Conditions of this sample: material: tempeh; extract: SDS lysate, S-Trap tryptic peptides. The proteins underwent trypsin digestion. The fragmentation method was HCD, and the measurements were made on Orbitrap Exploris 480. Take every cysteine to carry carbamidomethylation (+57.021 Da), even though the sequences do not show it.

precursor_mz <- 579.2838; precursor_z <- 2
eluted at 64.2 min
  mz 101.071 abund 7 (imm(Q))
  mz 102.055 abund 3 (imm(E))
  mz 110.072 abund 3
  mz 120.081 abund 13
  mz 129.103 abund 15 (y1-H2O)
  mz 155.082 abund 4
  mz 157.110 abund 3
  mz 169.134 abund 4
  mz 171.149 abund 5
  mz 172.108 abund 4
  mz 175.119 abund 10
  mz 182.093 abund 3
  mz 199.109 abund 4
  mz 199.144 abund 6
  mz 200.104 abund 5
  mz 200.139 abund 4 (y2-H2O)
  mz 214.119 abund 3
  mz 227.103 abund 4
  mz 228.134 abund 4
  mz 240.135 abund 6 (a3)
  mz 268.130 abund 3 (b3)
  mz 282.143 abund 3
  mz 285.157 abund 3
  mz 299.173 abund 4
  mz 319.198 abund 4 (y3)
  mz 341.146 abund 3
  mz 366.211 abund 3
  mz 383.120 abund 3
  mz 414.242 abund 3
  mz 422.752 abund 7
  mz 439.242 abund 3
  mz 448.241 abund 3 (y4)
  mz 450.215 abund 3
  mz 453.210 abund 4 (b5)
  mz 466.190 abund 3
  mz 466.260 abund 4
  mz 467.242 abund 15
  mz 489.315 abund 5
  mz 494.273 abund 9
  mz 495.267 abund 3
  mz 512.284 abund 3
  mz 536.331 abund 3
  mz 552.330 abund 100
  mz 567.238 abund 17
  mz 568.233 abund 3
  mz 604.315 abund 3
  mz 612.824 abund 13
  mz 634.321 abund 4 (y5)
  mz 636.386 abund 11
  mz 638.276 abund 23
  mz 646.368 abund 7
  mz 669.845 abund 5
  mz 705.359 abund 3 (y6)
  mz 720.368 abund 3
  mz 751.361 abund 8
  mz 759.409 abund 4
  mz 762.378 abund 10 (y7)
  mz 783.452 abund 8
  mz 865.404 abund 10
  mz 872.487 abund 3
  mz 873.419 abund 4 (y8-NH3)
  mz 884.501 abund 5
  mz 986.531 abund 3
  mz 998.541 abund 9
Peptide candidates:
  (-17.03)-QGVQGAWETAK (0.90)
Modified residues: cyclisation to pyroglutamate on the N-terminus | Formula: C51H76N14O17 | Monoisotopic mass: 1156.5513 Da | Matched intensity: 15% | Cleavages seen: 6 of 10 | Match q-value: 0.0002 | Order not fixed by the main ion series: Q1-V3, T9-K11
Likely also present: QAVVNPENTFFSVKR, charge 3, m/z 579.31; its peaks: y1 175.119, b2 200.104, b3 299.173, y4 489.315, b5 512.284, y5 636.386, y6 783.452, y7 884.501, y8 998.541